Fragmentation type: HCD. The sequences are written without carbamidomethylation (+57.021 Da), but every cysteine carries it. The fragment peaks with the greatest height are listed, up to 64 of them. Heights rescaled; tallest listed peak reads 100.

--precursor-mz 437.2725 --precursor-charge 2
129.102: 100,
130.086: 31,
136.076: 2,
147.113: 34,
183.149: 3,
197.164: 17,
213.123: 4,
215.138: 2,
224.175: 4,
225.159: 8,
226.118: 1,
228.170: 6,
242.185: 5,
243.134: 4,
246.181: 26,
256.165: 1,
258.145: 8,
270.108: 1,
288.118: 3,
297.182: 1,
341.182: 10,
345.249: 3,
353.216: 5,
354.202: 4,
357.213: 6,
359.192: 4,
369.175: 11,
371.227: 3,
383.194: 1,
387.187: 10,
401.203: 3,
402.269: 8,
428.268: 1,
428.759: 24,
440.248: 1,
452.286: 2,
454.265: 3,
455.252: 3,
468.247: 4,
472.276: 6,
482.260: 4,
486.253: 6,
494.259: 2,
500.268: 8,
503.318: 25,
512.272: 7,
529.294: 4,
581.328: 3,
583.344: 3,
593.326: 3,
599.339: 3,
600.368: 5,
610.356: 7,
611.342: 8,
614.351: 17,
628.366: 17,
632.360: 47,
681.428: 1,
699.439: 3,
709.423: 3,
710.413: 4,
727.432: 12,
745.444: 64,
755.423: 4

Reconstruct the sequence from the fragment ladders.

The precursor's neutral mass is 872.530 Da, given m/z 437.2725 and charge 2+.

From the C-terminus, the y series, with water plus one proton (19.018) as its origin:
y1 147.113: +128.095 = K
y2 246.181: +99.068 = V
y3 345.249: +99.068 = V
y4 402.269: +57.020 = G
y5 503.318: +101.049 = T
y6 632.360: +129.042 = E
y7 745.444: +113.084 = L/I
Step from the last y ion to MH+: 128.09 = K

b series from the N-terminal end, starting value H+ (1.007):
b2 242.185: +241.178 = a gap that fits K + L/I (order open)
b3 371.227: +129.042 = E
b4 472.276: +101.049 = T
b5 529.294: +57.018 = G
b6 628.366: +99.072 = V
b7 727.432: +99.066 = V
What is left from the last b ion to MH+ less water: 128.10 = K

KLETGVVK is the matched peptide, and its calculated mass is 872.533 Da. The steps do not tell L from I, so the letters chosen there are not shown by the ladders.

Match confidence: very high
Fragment assignments:
129.102 → y1-H2O
130.086 → y1-NH3
147.113 → y1
215.138 → internal-LE-CO
224.175 → b2-H2O
225.159 → b2-NH3
228.170 → y2-H2O
242.185 → b2
243.134 → internal-LE
246.181 → y2
256.165 → internal-GVV
258.145 → internal-TGV
270.108 → internal-ETG-H2O
288.118 → internal-ETG
345.249 → y3
353.216 → b3-H2O
354.202 → b3-NH3
357.213 → internal-TGVV
371.227 → b3
387.187 → internal-ETGV
401.203 → internal-LETG
402.269 → y4
428.268 → parent-H2O++
428.759 → parent-NH3++
454.265 → b4-H2O
455.252 → b4-NH3
472.276 → b4
503.318 → y5
512.272 → b5-NH3
529.294 → b5
600.368 → a6
610.356 → b6-H2O
611.342 → b6-NH3
614.351 → y6-H2O
628.366 → b6
632.360 → y6
699.439 → a7
709.423 → b7-H2O
710.413 → b7-NH3
727.432 → b7
745.444 → y7